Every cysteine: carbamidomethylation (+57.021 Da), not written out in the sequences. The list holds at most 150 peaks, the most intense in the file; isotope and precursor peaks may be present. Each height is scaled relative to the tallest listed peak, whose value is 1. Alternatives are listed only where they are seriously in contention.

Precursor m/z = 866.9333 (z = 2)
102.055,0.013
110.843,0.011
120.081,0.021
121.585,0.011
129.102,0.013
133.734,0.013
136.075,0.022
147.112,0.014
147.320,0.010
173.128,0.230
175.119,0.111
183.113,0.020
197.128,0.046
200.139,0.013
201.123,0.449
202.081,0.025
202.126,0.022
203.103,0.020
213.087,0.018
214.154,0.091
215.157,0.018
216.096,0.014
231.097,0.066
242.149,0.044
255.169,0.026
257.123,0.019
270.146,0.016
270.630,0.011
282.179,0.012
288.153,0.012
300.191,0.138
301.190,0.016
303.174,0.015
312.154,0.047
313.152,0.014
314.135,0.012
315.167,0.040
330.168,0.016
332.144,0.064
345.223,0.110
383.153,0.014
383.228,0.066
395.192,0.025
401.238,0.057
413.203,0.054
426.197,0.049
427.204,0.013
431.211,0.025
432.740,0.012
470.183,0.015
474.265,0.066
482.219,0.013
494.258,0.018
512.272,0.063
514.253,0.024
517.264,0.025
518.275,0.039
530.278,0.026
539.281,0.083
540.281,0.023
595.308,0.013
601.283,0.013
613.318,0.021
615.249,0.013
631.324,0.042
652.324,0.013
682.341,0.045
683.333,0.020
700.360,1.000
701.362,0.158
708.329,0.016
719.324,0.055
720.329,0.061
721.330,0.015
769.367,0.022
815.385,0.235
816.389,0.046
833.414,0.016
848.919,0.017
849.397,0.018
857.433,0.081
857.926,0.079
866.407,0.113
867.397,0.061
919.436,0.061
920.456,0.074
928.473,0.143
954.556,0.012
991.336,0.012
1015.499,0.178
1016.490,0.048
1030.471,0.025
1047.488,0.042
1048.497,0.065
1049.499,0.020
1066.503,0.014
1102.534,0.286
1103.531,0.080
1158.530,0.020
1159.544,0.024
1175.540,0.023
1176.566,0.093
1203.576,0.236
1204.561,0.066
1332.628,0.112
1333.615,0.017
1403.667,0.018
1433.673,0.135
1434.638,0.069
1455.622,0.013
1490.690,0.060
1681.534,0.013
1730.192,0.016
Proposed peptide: SLVTETSSLDPEEGIR
Conf.: firm
Modified residues: none; Elemental formula: C72H121N19O30; Error: -0.4 ppm; Backbone bonds with an ion: 12 of 15; Protein: Citrate synthase, mitochondrial (cs, Q553V1); Location: 68-83; Taxon: Dictyostelium discoideum; Order not shown by the fragments: S1-L2, P11-E12, G14-I15
Ions assigned: 175.119 y1 | 345.223 y3 | 474.265 y4 | 700.360 y6 | 815.385 y7 | 928.473 y8 | 1015.499 y9 | 1102.534 y10 | 1203.576 y11 | 1332.628 y12 | 1433.673 y13 | 201.123 b2 | 300.191 b3 | 401.238 b4 | 530.278 b5 | 631.324 b6 | 682.341 y6-H2O | 683.333 y6-NH3 | 708.329 y13-H2O++ | 183.113 b2-H2O | 282.179 b3-H2O | 383.228 b4-H2O | 512.272 b5-H2O | 613.318 b6-H2O | 173.128 a2 | 203.103 TE-CO internal | 213.087 DP internal | 231.097 TE internal | 270.146 SSL-H2O internal | 288.153 SSL internal | 314.135 TET-H2O internal | 332.144 TET internal | 413.203 SLDP internal | 431.211 VTET internal | 102.055 imm E | 202.126 b2 13C | 701.362 y6 13C | 816.389 y7 13C | 1103.531 y10 13C

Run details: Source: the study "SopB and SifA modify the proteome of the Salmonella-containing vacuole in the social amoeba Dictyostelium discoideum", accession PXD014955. Species in the dataset: Dictyostelium discoideum and Salmonella enterica subsp. enterica serovar Typhimurium str. 14028S. The study asks how the Salmonella Typhimurium effectors SopB and SifA remodel the Salmonella-containing vacuole in the amoeba Dictyostelium discoideum. Fractions enriched in the vacuoles were isolated from amoebae infected with wild-type, sopB or sifA bacteria and analysed by gel-fractionated shotgun proteomics. Sample conditions: fraction: gel slice 4. enzyme=trypsin. The fragmentation method was HCD, and the measurements were made on Q Exactive.